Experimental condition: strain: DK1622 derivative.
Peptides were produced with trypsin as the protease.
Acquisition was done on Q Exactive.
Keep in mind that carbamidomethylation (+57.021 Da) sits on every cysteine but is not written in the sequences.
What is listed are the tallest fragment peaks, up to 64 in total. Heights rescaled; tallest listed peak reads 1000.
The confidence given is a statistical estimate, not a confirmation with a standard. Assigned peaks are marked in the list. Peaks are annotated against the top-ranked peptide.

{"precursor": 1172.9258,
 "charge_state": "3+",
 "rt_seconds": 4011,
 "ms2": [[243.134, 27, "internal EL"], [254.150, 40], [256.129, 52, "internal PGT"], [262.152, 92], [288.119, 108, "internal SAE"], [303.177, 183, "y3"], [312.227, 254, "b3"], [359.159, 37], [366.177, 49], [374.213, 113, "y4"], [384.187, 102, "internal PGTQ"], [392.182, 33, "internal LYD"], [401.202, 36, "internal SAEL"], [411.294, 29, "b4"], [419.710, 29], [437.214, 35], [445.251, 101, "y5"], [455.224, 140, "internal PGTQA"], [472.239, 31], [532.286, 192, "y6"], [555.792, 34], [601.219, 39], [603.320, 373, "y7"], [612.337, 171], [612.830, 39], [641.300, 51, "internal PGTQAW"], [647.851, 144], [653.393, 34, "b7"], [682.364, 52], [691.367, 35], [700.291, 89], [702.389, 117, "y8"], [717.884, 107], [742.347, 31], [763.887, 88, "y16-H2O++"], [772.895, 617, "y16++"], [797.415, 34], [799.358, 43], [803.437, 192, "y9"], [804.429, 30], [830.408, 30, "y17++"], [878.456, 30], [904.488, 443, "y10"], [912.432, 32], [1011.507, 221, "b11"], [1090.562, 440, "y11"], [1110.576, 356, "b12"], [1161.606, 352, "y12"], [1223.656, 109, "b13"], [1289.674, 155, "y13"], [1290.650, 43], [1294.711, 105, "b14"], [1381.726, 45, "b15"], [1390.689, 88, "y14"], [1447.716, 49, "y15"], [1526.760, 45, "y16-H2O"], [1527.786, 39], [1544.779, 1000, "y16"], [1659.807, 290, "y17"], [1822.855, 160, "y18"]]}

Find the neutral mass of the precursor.
The expression (m/z − 1.00728) × 3 evaluates to 3515.756 Da.

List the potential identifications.
1. VLVVGGQDGADVLASAELYDPGTQAWTTVASAAGAR	99%

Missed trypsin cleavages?
None were missed.

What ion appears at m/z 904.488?
m/z 904.488, ion y10, the last 10 residues (TTVASAAGAR), charge 1+.

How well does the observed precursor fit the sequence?
Referenced to the computed m/z of 1172.9250, the error is +0.7 ppm.

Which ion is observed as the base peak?
Ion y16 is the peak at m/z 1544.779: the last 16 residues (PGTQAWTTVASAAGAR), charge 1+.